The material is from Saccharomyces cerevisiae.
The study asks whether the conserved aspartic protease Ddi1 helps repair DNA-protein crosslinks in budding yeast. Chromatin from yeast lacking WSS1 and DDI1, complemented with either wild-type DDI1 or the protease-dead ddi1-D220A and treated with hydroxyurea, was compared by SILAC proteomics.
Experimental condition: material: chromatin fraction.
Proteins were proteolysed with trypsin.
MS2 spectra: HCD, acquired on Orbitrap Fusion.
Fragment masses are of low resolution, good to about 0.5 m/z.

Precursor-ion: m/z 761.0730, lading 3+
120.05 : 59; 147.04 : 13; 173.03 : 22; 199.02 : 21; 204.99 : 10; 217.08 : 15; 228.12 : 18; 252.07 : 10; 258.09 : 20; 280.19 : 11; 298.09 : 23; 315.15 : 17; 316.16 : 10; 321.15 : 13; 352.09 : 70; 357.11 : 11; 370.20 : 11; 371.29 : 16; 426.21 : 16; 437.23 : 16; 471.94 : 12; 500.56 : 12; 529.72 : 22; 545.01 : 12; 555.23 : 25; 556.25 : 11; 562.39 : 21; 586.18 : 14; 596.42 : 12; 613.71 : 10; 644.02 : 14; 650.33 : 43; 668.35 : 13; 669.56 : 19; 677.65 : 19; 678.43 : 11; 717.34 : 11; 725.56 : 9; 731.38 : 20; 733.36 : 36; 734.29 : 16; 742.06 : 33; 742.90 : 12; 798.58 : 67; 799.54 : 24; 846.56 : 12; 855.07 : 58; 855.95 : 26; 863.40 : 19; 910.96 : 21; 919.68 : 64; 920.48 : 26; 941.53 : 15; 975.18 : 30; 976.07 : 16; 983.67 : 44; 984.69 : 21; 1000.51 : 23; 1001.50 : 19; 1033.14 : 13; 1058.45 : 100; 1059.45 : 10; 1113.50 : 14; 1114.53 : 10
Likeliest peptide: ESVQEIIQQLIHSVDLQSSK
Conf.: 99%
Other possibilities: none
Error: +0.5 ppm
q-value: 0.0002
From protein: Phosphatidyl-N-methylethanolamine N-methyltransferase (OPI3, P05375)
Precursor neutral mass: 2280.197 Da
Order not fixed by the main ion series: E1-S2, Q8-L10, S13-D15, L16-Q17
Peak assignments:
120.05 : 59 <unknown>; 147.04 : 13 <y1>; 173.03 : 22 <unknown>; 199.02 : 21 <unknown>; 204.99 : 10 <unknown>; 217.08 : 15 <b2>; 228.12 : 18 <unknown>; 252.07 : 10 <unknown>; 258.09 : 20 <unknown>; 280.19 : 11 <unknown>; 298.09 : 23 <unknown>; 315.15 : 17 <unknown>; 316.16 : 10 <unknown>; 321.15 : 13 <y3>; 352.09 : 70 <unknown>; 357.11 : 11 <unknown>; 370.20 : 11 <unknown>; 371.29 : 16 <unknown>; 426.21 : 16 <b4-H2O>; 437.23 : 16 <unknown>; 471.94 : 12 <unknown>; 500.56 : 12 <unknown>; 529.72 : 22 <unknown>; 545.01 : 12 <unknown>; 555.23 : 25 <b5-H2O>; 556.25 : 11 <b5-H2O isotope>; 562.39 : 21 <y5>; 586.18 : 14 <unknown>; 596.42 : 12 <unknown>; 613.71 : 10 <y16^3 or y11^2>; 644.02 : 14 <unknown>; 650.33 : 43 <unknown>; 668.35 : 13 <b6-H2O>; 669.56 : 19 <unknown>; 677.65 : 19 <unknown>; 678.43 : 11 <unknown>; 717.34 : 11 <unknown>; 725.56 : 9 <unknown>; 731.38 : 20 <unknown>; 733.36 : 36 <unknown>; 734.29 : 16 <unknown>; 742.06 : 33 <y13^2>; 742.90 : 12 <unknown>; 798.58 : 67 <y14^2>; 799.54 : 24 <unknown>; 846.56 : 12 <unknown>; 855.07 : 58 <y15^2>; 855.95 : 26 <unknown>; 863.40 : 19 <y8>; 910.96 : 21 <unknown>; 919.68 : 64 <y16^2>; 920.48 : 26 <unknown>; 941.53 : 15 <unknown>; 975.18 : 30 <unknown>; 976.07 : 16 <unknown>; 983.67 : 44 <y17^2>; 984.69 : 21 <unknown>; 1000.51 : 23 <y9>; 1001.50 : 19 <y9 isotope>; 1033.14 : 13 <y18^2>; 1058.45 : 100 <unknown>; 1059.45 : 10 <unknown>; 1113.50 : 14 <y10>; 1114.53 : 10 <y10 isotope>